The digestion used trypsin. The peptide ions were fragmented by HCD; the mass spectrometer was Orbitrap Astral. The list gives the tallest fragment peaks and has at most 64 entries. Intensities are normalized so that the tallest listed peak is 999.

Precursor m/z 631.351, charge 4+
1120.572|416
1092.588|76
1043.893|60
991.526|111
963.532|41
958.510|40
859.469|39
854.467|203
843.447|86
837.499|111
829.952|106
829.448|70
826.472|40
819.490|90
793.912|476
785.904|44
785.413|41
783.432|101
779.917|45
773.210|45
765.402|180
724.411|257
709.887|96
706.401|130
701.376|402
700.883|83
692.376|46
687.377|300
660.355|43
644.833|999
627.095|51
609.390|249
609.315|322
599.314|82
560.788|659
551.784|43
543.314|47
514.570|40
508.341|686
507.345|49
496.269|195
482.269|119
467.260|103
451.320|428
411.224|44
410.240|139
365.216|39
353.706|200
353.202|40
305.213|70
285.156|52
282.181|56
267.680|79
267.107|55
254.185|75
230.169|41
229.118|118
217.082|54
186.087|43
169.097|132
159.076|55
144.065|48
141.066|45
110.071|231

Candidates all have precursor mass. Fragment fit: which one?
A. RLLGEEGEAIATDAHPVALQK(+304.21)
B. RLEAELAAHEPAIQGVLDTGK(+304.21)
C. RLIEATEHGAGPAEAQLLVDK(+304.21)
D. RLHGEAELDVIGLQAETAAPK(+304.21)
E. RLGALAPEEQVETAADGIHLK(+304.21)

Answer: B, RLEAELAAHEPAIQGVLDTGK(+304.21). The number of matched b and y ions is 1 for A, 18 for B, 1 for C, 3 for D and 1 for E.

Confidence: near certain, 99%
Fragment annotation:
- y1, 451.32
- y2, 508.34
- y3, 609.39
- y4, 724.41
- y5, 837.50
- b5, 599.31
- b7, 783.43
- b8, 854.47
- b9, 991.53
- b9 2+, 496.27
- b10, 1120.57
- b10 2+, 560.79
- b11 2+, 609.32
- b12 2+, 644.83
- b13 2+, 701.38
- b14 2+, 765.40
- b15 2+, 793.91
- b16 2+, 843.45
- y4-H2O, 706.40
- y4-H2O 2+, 353.71
- y5-H2O, 819.49
- b10-H2O 2+, 551.78
- b13-H2O 2+, 692.38
- b15-NH3 2+, 785.41
- a8, 826.47
- a9, 963.53
- parent-NH3 4+, 627.10
- int. TG-H2O, 141.07
- int. TG, 159.08
- int. PA, 169.10
- int. QG, 186.09
- int. DT, 217.08
- int. LD, 229.12
- int. HE, 267.11
- int. PAI, 282.18
- int. QGV, 285.16
- int. PAIQ, 410.24
- int. EPAI, 411.22
- int. PAIQG, 467.26
- Imm-H, 110.07
- tag ion, 305.21